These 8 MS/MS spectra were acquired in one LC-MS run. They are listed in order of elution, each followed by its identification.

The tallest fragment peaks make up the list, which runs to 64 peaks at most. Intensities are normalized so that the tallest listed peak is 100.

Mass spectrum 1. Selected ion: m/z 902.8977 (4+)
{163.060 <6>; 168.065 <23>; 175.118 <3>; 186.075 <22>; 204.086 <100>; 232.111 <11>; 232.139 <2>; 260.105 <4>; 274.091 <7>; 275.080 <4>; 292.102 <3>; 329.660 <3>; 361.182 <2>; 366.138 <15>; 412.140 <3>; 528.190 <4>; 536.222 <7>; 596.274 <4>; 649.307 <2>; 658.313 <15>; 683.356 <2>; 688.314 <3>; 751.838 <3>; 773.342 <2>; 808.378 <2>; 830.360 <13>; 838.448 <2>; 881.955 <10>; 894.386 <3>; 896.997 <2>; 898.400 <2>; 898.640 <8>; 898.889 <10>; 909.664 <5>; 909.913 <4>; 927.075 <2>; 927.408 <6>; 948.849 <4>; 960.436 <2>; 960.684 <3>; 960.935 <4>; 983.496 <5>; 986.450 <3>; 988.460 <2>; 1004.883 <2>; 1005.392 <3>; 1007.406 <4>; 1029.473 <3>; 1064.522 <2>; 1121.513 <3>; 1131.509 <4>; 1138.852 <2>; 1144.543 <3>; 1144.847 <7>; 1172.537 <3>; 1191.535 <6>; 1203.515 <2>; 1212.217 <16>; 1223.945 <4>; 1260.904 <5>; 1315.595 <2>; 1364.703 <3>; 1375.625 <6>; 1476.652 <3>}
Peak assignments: 175.118: y(1), 232.139: y(2), 329.660: y(6)(2+), 361.182: y(3), 658.313: y(6), 751.838: b(16)(2+), 773.342: y(7), 808.378: b(17)(2+), 830.360: y(8), 898.400: precursor-18(4+), 898.640: precursor-17(4+), 898.889: precursor-17(4+) M+1, 927.075: b(31)(3+), 927.408: b(31)(3+) M+1, 986.450: y(10), 1131.509: b(25)(2+)
Matches:
1) THFHGPGPGLGDSGGQLGSSAAEGSGSGC[+57.0215]GVGDPAEEGR (confidence 90%)
Modifications: carbamidomethylation on C29 | Matched intensity: 19% | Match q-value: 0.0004 | Measured neutral mass: 3607.562 Da

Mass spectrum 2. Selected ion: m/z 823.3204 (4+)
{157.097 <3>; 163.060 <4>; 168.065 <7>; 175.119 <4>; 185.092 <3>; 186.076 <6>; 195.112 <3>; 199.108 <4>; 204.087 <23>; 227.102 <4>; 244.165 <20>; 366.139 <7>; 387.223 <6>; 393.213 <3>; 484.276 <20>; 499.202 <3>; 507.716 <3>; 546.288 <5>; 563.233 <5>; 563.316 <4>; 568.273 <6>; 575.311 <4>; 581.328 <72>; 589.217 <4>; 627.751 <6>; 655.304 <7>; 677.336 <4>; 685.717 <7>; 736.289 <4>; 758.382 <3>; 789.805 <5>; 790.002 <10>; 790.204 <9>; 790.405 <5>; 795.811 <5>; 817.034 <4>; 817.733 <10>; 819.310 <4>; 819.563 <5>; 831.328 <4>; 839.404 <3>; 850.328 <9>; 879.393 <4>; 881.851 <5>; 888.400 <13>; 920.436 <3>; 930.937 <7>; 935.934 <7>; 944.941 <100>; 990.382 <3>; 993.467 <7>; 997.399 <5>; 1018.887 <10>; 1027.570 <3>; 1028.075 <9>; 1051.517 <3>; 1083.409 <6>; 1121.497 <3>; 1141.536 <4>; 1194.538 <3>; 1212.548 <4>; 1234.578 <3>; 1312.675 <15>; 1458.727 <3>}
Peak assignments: 244.165: y(2), 499.202: b(8)(2+), 563.233: b(9)(2+), 589.217: b(5), 627.751: b(10)(2+), 736.289: b(6), 795.811: y(13)(2+), 831.328: y(14)(2+), 850.328: b(7), 881.851: y(15)(2+), 990.382: y(17)(2+), 997.399: b(8), 1018.887: y(18)(2+), 1083.409: y(19)(2+)
Matches:
1) C[+57.0215]AHGYFNFQEGGC[+57.0215]TAC[+57.0215]EC[+57.0215]SHLGNNC[+57.0215]DPK (confidence 90%)
Modifications: carbamidomethylation on C1, carbamidomethylation on C13, carbamidomethylation on C16, carbamidomethylation on C18 and carbamidomethylation on C25 | Matched intensity: 16% | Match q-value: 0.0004 | Measured neutral mass: 3289.252 Da

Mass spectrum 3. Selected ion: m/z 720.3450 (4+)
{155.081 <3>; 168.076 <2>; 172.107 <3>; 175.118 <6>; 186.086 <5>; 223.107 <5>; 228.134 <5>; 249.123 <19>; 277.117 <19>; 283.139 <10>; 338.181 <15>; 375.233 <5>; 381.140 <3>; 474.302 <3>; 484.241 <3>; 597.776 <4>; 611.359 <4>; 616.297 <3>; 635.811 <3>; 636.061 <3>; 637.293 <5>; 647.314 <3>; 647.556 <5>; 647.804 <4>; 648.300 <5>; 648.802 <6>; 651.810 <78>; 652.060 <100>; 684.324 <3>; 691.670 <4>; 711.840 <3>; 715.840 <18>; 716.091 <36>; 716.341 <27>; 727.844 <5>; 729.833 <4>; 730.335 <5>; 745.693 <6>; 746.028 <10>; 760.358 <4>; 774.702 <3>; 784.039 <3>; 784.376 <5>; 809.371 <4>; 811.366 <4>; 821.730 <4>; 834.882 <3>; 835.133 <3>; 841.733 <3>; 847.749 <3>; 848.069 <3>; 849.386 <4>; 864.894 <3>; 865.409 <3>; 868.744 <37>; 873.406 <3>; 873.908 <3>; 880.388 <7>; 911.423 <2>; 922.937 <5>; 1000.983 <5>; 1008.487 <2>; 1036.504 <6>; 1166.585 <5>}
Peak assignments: 168.076: b(2)-18, 175.118: y(1), 186.086: b(2), 338.181: y(2), 597.776: y(10)(2+), 648.300: y(11)(2+), 648.802: y(11)(2+) M+1, 715.840: precursor-18(4+), 716.091: precursor-17(4+), 716.341: precursor-17(4+) M+1, 729.833: y(12)(2+), 730.335: y(12)(2+) M+1, 745.693: y(19)(3+), 746.028: y(19)(3+) M+1, 784.039: y(20)(3+), 784.376: y(20)(3+) M+1, 811.366: y(13)(2+), 821.730: y(21)(3+), 880.388: y(7), 911.423: y(15)(2+), 1008.487: y(8)
Matches:
1) QGTEIDGRSISLYYTGEKGQNQDYR (confidence 99%)
Modifications: none | Matched intensity: 31% | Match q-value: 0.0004 | Measured neutral mass: 2877.351 Da

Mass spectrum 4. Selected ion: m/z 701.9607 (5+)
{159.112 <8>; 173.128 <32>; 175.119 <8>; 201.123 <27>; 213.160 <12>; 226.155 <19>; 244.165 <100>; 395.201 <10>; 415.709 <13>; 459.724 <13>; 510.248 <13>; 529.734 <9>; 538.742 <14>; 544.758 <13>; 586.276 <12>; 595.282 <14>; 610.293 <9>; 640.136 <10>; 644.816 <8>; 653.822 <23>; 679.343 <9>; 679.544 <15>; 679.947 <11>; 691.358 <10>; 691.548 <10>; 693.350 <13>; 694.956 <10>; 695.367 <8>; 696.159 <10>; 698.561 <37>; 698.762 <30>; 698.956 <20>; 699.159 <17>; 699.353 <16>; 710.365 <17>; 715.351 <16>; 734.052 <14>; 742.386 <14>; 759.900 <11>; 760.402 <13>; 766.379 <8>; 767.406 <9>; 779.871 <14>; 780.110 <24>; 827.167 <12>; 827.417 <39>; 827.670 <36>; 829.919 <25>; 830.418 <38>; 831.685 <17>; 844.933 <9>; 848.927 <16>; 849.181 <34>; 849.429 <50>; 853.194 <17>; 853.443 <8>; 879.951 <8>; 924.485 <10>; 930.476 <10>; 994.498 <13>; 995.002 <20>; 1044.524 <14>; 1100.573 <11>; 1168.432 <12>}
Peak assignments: 173.128: a(2), 201.123: b(2), 226.155: y(2)-18, 244.165: y(2), 395.201: b(8)(2+), 459.724: b(9)(2+), 510.248: b(10)(2+), 544.758: b(11)-18(2+), 595.282: b(12)-18(2+), 644.816: b(13)-18(2+), 653.822: b(13)(2+), 679.343: y(33)(5+), 679.544: y(33)(5+) M+1, 698.561: precursor-17(5+), 698.762: precursor-17(5+) M+1, 698.956: precursor-17(5+) M+2, 699.159: precursor-17(5+) M+3, 710.365: b(14)(2+), 715.351: y(14)(2+), 734.052: y(21)(3+), 759.900: b(15)(2+), 760.402: b(15)(2+) M+1, 829.919: y(16)(2+), 830.418: y(16)(2+) M+1, 924.485: b(18)(2+), 994.498: y(19)(2+), 995.002: y(19)(2+) M+1, 1100.573: y(21)(2+)
Matches:
1) LSGGHSLHETSTVLVETVTKSSSSRGSSYSSIPK (confidence 90%)
Modifications: none | Matched intensity: 52% | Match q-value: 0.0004 | Measured neutral mass: 3504.767 Da

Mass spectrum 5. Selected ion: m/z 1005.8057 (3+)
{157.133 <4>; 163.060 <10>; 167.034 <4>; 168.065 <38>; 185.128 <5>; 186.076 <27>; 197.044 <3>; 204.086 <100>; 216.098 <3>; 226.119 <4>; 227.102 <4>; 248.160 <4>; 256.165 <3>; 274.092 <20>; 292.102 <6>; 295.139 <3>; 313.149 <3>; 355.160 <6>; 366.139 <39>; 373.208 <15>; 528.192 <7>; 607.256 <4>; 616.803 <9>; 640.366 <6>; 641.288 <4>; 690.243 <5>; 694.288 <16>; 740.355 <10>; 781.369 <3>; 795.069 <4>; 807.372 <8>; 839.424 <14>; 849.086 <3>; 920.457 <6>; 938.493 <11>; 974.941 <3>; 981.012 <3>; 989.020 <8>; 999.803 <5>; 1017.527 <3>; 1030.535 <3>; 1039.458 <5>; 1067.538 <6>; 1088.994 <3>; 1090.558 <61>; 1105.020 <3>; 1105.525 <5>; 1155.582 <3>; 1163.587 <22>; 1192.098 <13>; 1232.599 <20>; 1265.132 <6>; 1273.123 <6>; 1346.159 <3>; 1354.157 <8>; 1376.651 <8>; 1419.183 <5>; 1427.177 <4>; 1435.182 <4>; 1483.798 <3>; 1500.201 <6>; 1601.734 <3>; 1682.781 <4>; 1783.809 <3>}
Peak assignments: 248.160: y(2), 295.139: int PSQ-18, 313.149: int PSQ, 355.160: int PQE, 607.256: y(5), 616.803: y(11)(2+), 641.288: b(6), 694.288: y(6), 740.355: b(7), 781.369: y(15)(2+), 807.372: y(7), 839.424: b(8), 920.457: y(8), 938.493: b(9), 974.941: y(20)(2+), 999.803: precursor-18(3+), 1039.458: y(21)(2+), 1067.538: b(10), 1088.994: y(22)(2+), 1232.599: y(11), 1376.651: y(13), 1783.809: b(19)
Matches:
1) APQESQVVVEGGSGEGQGSPSQLLSDDETK (confidence 90%)
Modifications: none | Matched intensity: 24% | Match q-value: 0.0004 | Measured neutral mass: 3014.395 Da

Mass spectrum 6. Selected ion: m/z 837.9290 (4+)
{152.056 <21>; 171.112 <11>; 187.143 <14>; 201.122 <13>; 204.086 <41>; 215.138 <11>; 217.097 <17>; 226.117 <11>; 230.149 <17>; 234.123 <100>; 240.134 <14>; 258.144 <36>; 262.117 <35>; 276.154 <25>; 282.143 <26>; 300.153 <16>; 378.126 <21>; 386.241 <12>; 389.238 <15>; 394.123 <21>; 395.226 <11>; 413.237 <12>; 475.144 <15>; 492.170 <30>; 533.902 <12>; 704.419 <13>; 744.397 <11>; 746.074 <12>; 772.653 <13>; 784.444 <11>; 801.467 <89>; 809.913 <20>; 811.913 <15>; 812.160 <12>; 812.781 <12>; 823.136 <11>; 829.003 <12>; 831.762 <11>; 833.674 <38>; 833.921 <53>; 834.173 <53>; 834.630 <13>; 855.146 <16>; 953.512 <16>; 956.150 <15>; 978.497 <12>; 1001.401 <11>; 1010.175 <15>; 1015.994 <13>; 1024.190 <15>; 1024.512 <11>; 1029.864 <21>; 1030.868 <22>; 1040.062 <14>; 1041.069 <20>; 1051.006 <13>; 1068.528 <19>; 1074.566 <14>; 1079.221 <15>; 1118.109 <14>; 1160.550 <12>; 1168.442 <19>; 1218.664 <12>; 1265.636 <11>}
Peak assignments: 234.123: a(2), 258.144: y(2)-18, 262.117: b(2), 276.154: y(2), 282.143: int PTT-18, 300.153: int PTT, 378.126: int FDD, 386.241: int KSLG, 389.238: y(3), 394.123: int DDY, 413.237: int PTTI, 475.144: b(4)-17, 492.170: b(4), 704.419: y(6), 772.653: y(28)(4+), 784.444: y(7)-17, 801.467: y(7), 833.674: precursor-17(4+), 833.921: precursor-17(4+) M+1, 834.173: precursor-17(4+) M+2, 855.146: y(24)(3+), 1001.401: b(8), 1029.864: y(28)(3+), 1040.062: y(19)(2+), 1051.006: b(19)(2+), 1118.109: y(21)(2+)
Matches:
1) NFDDYMKSLGVGFATRQVASMTKPTTIIEK (confidence 90%)
Modifications: none | Matched intensity: 56% | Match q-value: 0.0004 | Measured neutral mass: 3347.687 Da

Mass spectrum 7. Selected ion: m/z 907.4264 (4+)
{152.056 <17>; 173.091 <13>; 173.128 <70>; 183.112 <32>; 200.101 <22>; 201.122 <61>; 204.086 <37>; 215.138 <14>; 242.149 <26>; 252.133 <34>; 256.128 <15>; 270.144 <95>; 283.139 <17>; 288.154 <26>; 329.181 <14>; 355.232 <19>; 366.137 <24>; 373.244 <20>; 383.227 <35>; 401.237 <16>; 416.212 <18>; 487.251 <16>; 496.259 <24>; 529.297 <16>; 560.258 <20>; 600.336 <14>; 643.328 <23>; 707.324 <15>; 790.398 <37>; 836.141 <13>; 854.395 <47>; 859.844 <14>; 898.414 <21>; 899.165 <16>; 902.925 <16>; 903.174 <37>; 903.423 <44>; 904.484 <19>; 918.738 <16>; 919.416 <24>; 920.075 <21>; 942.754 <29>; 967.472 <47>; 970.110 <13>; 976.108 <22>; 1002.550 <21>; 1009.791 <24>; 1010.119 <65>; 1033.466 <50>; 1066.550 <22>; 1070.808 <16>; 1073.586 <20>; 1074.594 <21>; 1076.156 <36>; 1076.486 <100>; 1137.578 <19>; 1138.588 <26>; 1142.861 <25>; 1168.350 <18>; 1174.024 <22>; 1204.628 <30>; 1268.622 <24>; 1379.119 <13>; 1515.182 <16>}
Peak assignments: 173.091: int AT, 173.128: a(2), 183.112: b(2)-18, 200.101: int QA, 201.122: b(2), 242.149: int IQ, 270.144: b(3)-18, 288.154: b(3), 329.181: int SIQ, 373.244: a(4), 383.227: b(4)-18, 401.237: b(4), 416.212: int SSIQ, 496.259: y(4)-64, 529.297: b(5), 560.258: y(4), 600.336: b(6), 643.328: y(5)-64, 707.324: y(5), 790.398: y(6)-64, 854.395: y(6), 902.925: precursor-18(4+), 903.174: precursor-17(4+), 903.423: precursor-17(4+) M+1, 918.738: y(25)(3+), 967.472: y(7), 976.108: y(27)(3+), 1002.550: y(8)-64, 1009.791: y(28)(3+), 1010.119: y(28)(3+) M+1, 1033.466: y(29)(3+), 1066.550: y(8), 1073.586: y(9)-64, 1074.594: y(9)-64 M+1, 1076.156: y(30)(3+), 1076.486: y(30)(3+) M+1, 1137.578: y(9), 1138.588: y(9) M+1, 1142.861: y(32)(3+), 1204.628: y(10)-64, 1268.622: y(10)
Matches:
1) ISSIQATTAAGSGHPTSC[+57.0215]C[+57.0215]SAAEIMAVLFFHTM[+15.9949]R (confidence 90%)
Modifications: carbamidomethylation on C18, carbamidomethylation on C19 and oxidation on M33 | Matched intensity: 74% | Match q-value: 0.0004 | Measured neutral mass: 3625.676 Da

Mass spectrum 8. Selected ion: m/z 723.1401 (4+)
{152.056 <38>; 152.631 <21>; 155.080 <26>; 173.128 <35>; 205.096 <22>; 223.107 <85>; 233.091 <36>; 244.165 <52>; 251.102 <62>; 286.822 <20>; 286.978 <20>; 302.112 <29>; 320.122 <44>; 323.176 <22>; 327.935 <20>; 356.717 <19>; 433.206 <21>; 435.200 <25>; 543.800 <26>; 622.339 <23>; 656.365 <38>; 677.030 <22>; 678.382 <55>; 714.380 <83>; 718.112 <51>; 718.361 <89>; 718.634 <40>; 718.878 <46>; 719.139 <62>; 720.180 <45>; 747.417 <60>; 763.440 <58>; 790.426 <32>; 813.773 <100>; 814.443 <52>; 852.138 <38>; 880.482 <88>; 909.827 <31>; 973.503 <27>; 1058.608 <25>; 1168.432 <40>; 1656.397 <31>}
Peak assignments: 223.107: a(2), 233.091: b(2)-18, 244.165: y(2), 251.102: b(2), 320.122: b(3)-18, 433.206: b(4)-18, 543.800: y(10)(2+), 678.382: y(13)(2+), 714.380: y(7), 718.361: b(15)(2+), 718.634: precursor-18(4+), 718.878: precursor-17(4+), 763.440: y(15)(2+), 813.773: y(25)(3+), 880.482: y(27)(3+), 973.503: y(9)
Matches:
1) YSSLAEAASKADGLAVIGVLMKVGEANPK (confidence 90%)
Modifications: none | Matched intensity: 52% | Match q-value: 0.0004 | Measured neutral mass: 2888.531 Da

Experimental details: Cleavage enzyme: trypsin. These are HCD spectra.